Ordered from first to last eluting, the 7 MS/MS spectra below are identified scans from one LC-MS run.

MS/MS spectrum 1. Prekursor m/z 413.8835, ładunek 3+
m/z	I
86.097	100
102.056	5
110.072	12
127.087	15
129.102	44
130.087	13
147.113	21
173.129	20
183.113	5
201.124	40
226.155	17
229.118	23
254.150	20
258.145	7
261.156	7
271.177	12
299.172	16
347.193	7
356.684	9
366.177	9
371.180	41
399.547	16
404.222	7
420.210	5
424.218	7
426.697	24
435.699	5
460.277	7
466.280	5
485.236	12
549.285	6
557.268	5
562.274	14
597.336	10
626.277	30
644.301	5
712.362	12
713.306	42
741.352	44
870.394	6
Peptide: [+43.0058]-VKVEPSHDASK
ID confidence: almost certain
Fragment ions:
  129.102 y1-H2O
  741.352 y7
  371.180 y7²⁺
  426.697 y8-H2O²⁺
  147.113 y1
  254.150 b2-NH3
  127.087 b2-H2O²⁺
  130.087 y1-NH3
  110.072 immonium H
  485.236 y9²⁺
  271.177 b2
  549.285 y10²⁺
  870.394 y8
  557.268 y5
  420.210 y4
  644.301 y6
  435.699 y8²⁺
  102.056 immonium E

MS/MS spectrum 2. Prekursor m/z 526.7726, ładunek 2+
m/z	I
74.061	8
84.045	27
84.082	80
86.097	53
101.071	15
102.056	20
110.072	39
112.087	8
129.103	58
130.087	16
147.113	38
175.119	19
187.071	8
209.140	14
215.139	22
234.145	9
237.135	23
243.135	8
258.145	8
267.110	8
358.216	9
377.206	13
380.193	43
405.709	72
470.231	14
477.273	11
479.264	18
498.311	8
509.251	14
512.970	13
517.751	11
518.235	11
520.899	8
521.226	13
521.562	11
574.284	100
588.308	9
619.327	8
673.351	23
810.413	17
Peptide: IEHVPENSK
ID confidence: almost certain
Fragment ions:
  574.284 y5
  84.082 immonium K-NH3
  405.709 y7²⁺
  129.103 y1-H2O
  86.097 immonium L/I
  380.193 b3
  110.072 immonium H
  147.113 y1
  84.045 immonium E-H2O
  237.135 int. HV
  673.351 y6
  215.139 a2
  102.056 immonium E
  479.264 b4
  810.413 y7
  130.087 y1-NH3
  209.140 int. HV-CO
  470.231 y8²⁺
  234.145 y2
  243.135 b2
  267.110 int. EH

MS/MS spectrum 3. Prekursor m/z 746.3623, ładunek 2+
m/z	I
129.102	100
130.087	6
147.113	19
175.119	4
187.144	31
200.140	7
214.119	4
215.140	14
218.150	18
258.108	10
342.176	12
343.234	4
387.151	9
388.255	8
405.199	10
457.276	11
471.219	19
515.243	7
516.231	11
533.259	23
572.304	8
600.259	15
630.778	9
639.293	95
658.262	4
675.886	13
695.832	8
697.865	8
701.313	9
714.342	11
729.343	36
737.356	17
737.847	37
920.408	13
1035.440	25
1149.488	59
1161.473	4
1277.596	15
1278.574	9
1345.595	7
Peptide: TLKNDC[+57.0215]EENGLAK
ID confidence: almost certain
Fragment ions:
  129.102 y1-H2O
  639.293 y11²⁺
  1149.488 y10
  737.847 precursor-NH3²⁺
  187.144 a2
  1035.440 y9
  147.113 y1
  218.150 y2
  737.356 precursor-H2O²⁺
  1277.596 y11
  215.140 b2
  920.408 y8
  457.276 b4
  630.778 y11-NH3²⁺
  695.832 y12²⁺
  388.255 y4
  572.304 b5
  200.140 y2-H2O
  1345.595 b12
  130.087 y1-NH3
  343.234 b3
  1161.473 b10

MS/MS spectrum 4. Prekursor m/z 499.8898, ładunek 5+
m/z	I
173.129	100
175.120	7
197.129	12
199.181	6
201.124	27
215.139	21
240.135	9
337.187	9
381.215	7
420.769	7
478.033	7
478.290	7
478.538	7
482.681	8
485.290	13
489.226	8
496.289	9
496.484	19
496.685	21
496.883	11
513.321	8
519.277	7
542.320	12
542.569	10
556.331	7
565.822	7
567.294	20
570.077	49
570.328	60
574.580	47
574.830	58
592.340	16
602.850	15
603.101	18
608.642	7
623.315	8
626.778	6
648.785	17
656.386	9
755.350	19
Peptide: SLEKENKELLKDVEVVRPLEK
ID confidence: highly likely
Fragment ions:
  173.129 a2
  201.124 b2
  496.685 precursor-NH3⁵⁺ iso1
  496.484 precursor-NH3⁵⁺
  592.340 y10²⁺
  485.290 y8²⁺
  496.883 precursor-NH3⁵⁺ iso2
  656.386 y11²⁺
  496.289 precursor-H2O⁵⁺
  513.321 y13³⁺
  556.331 y14³⁺
  420.769 y7²⁺

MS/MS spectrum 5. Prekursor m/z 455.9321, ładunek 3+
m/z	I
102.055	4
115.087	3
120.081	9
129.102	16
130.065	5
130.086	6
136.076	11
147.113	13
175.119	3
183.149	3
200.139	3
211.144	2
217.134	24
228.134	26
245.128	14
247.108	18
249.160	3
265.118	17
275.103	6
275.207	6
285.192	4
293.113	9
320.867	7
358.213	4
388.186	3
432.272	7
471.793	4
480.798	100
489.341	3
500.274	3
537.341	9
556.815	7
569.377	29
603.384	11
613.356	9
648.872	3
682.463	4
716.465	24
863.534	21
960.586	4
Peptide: EYLPFLNTLKK
ID confidence: almost certain
Fragment ions:
  480.798 y8²⁺
  228.134 int. LN
  716.465 y6
  217.134 int. PF-CO
  863.534 y7
  265.118 a2
  129.102 y1-H2O
  245.128 int. PF
  147.113 y1
  603.384 y5
  136.076 immonium Y
  120.081 immonium F
  537.341 y9²⁺
  293.113 b2
  320.867 y8³⁺
  432.272 y7²⁺
  130.086 y1-NH3
  275.207 y2
  275.103 b2-H2O
  358.213 int. LPF
  471.793 y8-H2O²⁺
  960.586 y8
  102.055 a1
  200.139 int. LN-CO
  489.341 y4
  183.149 int. LP-CO
  388.186 b3-H2O
  211.144 int. LP

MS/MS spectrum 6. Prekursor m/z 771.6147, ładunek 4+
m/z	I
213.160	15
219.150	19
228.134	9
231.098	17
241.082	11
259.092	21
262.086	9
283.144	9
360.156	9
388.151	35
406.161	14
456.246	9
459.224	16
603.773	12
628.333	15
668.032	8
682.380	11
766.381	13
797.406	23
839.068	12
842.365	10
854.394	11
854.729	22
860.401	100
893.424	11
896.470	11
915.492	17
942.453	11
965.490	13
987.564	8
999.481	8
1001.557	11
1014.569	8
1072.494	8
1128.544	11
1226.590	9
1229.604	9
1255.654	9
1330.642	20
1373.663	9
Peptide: EEFVPSNHFM[+15.9949]PIHEFSENVDSLTSFK
ID confidence: highly likely
Fragment ions:
  860.401 y22³⁺
  388.151 b3-H2O
  797.406 y7
  259.092 b2
  231.098 a2
  406.161 b3
  942.453 y24³⁺
  896.470 y8
  893.424 y23³⁺
  682.380 y6
  241.082 b2-H2O
  1226.590 y11
  1373.663 y12
  1072.494 y18²⁺

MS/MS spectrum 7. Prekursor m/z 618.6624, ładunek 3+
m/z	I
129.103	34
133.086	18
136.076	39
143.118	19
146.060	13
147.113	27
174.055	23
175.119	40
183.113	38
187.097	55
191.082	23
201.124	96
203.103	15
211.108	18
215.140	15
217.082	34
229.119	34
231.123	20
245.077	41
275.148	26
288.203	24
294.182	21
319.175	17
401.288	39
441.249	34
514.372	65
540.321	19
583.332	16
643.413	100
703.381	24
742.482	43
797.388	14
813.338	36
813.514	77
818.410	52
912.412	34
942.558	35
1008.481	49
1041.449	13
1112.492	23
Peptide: DEYKYNVEAVELLIR
ID confidence: almost certain
Fragment ions:
  643.413 y5
  201.124 int. VE-CO
  813.514 y7
  514.372 y4
  742.482 y6
  245.077 b2
  175.119 y1
  136.076 immonium Y
  401.288 y3
  813.338 b6
  942.558 y8
  912.412 b7
  217.082 a2
  229.119 int. VE
  288.203 y2
  1112.492 b9
  211.108 int. VE-H2O
  1041.449 b8

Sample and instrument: Origin (species): Homo sapiens. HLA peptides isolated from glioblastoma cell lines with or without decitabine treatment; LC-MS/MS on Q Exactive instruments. Sample conditions: material: glioblastoma cell line cells. The data were collected using HCD fragmentation.